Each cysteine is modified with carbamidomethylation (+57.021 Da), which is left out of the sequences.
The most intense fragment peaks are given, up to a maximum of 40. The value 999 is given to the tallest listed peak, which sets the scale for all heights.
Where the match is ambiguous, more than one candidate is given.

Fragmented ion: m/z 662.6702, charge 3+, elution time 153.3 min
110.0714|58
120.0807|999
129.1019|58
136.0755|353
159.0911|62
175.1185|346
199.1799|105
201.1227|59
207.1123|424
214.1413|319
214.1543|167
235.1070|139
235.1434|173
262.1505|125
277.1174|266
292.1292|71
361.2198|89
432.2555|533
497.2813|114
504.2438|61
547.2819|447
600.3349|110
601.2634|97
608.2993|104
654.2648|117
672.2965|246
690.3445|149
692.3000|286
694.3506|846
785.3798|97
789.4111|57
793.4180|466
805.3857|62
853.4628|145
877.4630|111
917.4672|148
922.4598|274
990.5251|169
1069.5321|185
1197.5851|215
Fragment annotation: imm. F (120.0807), imm. Y (136.0755), y1 (175.1185), a2 (235.1434), y2 (262.1505), internal-FE (277.1174), internal-YGA (292.1292), y3 (361.2198), y4 (432.2555), y5 (547.2819), b7 (690.3445), y6 (694.3506), b8 (789.4111), y7 (793.4180), b10 (917.4672), y8 (922.4598), y9 (1069.5321), y11 (1197.5851)
Likeliest peptide: VYGAGELVGAFEVFDAVSR
ID confidence: 99%
Close rivals: none in contention
Monoisotopic mass: 1984.9894 Da; Precursor mass error: -0.3 ppm; Matched intensity: 65%; Backbone bonds with an ion: 11 of 18; Residues the ladder does not order: V1-L7, G9-A10

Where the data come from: Conditions of this sample: organism: microbial mat metagenome (Epsilon- and Gammaproteobacteria); material: filamentous microbial biofilm; setting: shallow-water marine gas vent, about 3 m depth; extract: total protein, Laemmli buffer and urea, in-gel trypsin digest; method: label-free nanoLC-MS/MS, C18, Q Exactive HF, data-dependent acquisition. The peptides result from digestion with trypsin.